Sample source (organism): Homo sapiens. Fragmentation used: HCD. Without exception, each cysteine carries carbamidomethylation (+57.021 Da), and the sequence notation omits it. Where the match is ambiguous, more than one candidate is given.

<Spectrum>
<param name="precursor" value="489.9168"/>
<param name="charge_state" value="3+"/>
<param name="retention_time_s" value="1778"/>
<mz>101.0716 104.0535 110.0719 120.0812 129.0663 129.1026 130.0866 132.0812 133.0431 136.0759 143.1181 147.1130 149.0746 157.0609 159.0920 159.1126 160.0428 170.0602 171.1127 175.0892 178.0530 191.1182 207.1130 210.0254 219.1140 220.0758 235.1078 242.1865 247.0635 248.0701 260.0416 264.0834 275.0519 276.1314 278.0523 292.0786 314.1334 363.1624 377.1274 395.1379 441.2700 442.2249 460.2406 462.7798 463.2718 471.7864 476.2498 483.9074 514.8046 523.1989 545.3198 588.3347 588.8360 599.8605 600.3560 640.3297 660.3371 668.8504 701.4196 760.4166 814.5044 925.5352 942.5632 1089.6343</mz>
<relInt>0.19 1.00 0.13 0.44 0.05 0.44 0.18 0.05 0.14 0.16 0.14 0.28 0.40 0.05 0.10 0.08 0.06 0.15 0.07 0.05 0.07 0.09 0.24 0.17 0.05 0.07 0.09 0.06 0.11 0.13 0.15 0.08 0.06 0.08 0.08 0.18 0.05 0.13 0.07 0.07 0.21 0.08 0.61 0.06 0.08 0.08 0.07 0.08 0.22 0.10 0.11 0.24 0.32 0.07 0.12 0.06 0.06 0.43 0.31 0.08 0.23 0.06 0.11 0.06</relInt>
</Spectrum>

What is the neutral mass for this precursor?
Result 1466.729 Da; calc: (m/z − 1.00728) × 3.

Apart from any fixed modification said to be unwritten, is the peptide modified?
No modifications to list.

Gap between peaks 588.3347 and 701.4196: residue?
Subtraction gives 113.0849, which matches the residue mass of leucine or isoleucine (L/I) (113.0841).

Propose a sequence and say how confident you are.
- MCSFQILKPSEK, firm

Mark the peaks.
101.0716: imm(Q); 104.0535: imm(M); 120.0812: imm(F); 129.1026: y1-H2O; 130.0866: y1-NH3; 133.0431: imm(C(cam)); 147.1130: y1; 207.1130: int SF-CO; 220.0758: int CS-CO; 235.1078: int SF; 242.1865: int LK; 248.0701: int CS; 264.0834: a2; 292.0786: b2; 314.1334: int PSE; 377.1274: int CSF-H2O; 395.1379: int CSF; 460.2406: y4; 462.7798: y8-H2O++; 463.2718: y8-NH3++; 471.7864: y8++; 476.2498: int SFQI; 523.1989: int CSFQ; 545.3198: y9++; 588.3347: y5; 588.8360: y10++; 660.3371: y11-NH3++; 668.8504: y11++; 701.4196: y6; 814.5044: y7; 925.5352: y8-NH3; 942.5632: y8; 1089.6343: y9

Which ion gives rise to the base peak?
At m/z 104.0535 the ion is imm(M), which denotes the immonium ion of methionine.

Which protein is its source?
Serine/threonine-protein phosphatase PP1-beta catalytic subunit (PPP1CB, P62140), residues 289 to 300.

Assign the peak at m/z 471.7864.
For m/z 471.7864, the assignment is y8++: the last 8 residues (QILKPSEK), charge 2+.

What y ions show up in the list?
y1, y4, y5, y6, y7, y8, y9, y10 and y11.